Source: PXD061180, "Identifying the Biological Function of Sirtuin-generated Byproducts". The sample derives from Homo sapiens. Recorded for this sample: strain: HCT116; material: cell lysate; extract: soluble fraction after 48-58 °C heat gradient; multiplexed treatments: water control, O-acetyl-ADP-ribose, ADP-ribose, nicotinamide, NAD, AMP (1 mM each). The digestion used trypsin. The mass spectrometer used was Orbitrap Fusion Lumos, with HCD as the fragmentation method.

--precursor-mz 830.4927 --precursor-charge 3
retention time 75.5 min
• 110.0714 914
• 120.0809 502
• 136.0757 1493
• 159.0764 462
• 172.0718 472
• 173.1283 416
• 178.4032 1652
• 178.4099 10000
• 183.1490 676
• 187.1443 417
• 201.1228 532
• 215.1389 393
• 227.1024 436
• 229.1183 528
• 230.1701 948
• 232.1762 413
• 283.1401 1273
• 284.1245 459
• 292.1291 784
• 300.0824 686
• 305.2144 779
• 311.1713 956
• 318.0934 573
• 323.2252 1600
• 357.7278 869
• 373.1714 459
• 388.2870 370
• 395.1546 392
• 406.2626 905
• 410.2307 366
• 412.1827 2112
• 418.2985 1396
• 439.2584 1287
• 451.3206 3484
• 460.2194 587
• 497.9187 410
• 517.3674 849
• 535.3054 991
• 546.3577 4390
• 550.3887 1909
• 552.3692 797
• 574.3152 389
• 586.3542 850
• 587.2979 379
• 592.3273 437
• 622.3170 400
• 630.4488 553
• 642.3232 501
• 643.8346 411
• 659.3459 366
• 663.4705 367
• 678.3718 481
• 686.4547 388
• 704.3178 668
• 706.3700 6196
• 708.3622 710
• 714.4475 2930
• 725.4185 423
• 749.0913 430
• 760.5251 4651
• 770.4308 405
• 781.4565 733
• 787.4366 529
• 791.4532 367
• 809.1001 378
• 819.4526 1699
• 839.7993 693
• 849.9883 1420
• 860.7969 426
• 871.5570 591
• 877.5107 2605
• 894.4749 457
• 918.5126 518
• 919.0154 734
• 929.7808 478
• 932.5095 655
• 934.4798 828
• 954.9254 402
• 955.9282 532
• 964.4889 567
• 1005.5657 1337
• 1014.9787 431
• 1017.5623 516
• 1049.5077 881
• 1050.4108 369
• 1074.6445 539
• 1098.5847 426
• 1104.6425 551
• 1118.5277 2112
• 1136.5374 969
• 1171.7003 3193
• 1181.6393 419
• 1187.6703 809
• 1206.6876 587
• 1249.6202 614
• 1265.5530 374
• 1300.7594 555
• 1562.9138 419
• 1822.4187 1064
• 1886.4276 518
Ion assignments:
* 451.32 = y(1)
* 550.39 = y(2)
* 663.47 = y(3)
* 760.53 = y(4)
* 1074.64 = y(7)
* 1171.70 = y(8)
* 586.35 = y(8)^2+
* 418.30 = b(1)
* 546.36 = b(2)
* 714.45 = b(4)
* 877.51 = b(5)
* 1005.57 = b(6)
* 1104.64 = b(7)
* 871.56 = y(5)-18
* 1187.67 = b(8)-18
* 1300.76 = b(9)-18
* 686.45 = a(4)
* 283.14 = int PGQ
* 412.18 = int PGQE
* 439.26 = int EPIV
* 460.22 = int QPAY
* 622.32 = int PGQEPI
* 136.08 = immonium Y
* 305.21 = whole tag
Likeliest peptide: [TMTpro]-LQPAYQVTLPGQEPIVK[TMTpro] (0.99)
Mods: a TMTpro tag on the N-terminus and a TMTpro tag on K17 | Monoisotopic mass: 2488.4550 Da | Error: +0.5 ppm | Matched intensity: 38% | Bonds covered: 12 of 16 | Order not fixed by the main ion series: P3-A4, T8-L9, G11-E13